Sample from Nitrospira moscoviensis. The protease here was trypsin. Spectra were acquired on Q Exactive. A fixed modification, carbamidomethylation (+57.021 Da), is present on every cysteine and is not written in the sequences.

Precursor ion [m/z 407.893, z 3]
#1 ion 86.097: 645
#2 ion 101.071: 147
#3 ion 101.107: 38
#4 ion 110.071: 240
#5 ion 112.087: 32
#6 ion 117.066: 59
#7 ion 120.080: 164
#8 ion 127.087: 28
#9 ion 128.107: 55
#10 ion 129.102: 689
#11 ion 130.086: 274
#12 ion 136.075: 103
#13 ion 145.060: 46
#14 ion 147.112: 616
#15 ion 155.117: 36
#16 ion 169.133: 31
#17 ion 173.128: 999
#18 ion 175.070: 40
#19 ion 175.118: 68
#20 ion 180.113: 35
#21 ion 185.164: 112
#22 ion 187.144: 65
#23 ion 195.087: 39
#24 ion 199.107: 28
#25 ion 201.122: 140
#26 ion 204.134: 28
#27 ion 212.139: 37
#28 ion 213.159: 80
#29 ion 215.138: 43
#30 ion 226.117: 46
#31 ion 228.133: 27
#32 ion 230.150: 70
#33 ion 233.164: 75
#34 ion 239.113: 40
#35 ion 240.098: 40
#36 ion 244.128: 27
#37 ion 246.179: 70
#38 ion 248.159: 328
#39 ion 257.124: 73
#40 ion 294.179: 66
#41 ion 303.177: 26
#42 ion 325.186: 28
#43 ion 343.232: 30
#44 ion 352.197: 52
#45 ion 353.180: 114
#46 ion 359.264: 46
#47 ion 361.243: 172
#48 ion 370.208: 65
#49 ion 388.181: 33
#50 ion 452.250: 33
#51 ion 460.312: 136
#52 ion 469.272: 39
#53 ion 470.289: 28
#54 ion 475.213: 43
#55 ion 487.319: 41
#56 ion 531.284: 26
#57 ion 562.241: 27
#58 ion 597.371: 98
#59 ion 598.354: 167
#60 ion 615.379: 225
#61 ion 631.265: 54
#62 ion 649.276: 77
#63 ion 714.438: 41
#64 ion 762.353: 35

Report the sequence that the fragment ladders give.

Precursor m/z 407.893, charge 3+, neutral mass 1220.657 Da.

y ions read from the C-terminal end; the starting point is water plus a proton (19.018):
y1 147.112: +128.094 = K
y2 248.159: +101.047 = T
y3 361.243: +113.084 = L/I
y4 460.312: +99.069 = V
MH+ - last y ion: 761.35 = a gap of unknown composition

b-ion series, N-terminus onward, starting at 1.007 (a proton):
b2 145.060: +144.053 = a gap (could be G + S, in either order)
b4 388.181: +243.121 = a gap (could be D + K, or R + S, in either order)
b5 475.213: +87.032 = S
b6 562.241: +87.028 = S
b7 649.276: +87.035 = S
b8 762.353: +113.077 = L/I

The steps fix [144.053 Da][243.121 Da]SSSLVLTK, where a mass stands for residues that they leave open. Leu and Ile weigh the same, so both are written L.

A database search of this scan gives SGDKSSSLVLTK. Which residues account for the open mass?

144.053 = SG (calculated 144.053)
243.121 = DK (calculated 243.122)
The peptide's calculated mass is 1220.661 Da.

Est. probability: 99%
Peak annotations: y1-18 129.102, immonium L/I 86.097, y1 147.112, y2 248.159, y1-17 130.086, y3 361.243, y4 460.312, b7 649.276, y2-18 230.150, a2 117.066, b7-18 631.265, b2 145.060, b5 475.213, immonium K 101.107, b8 762.353, b4 388.181, y3-18 343.232, b6 562.241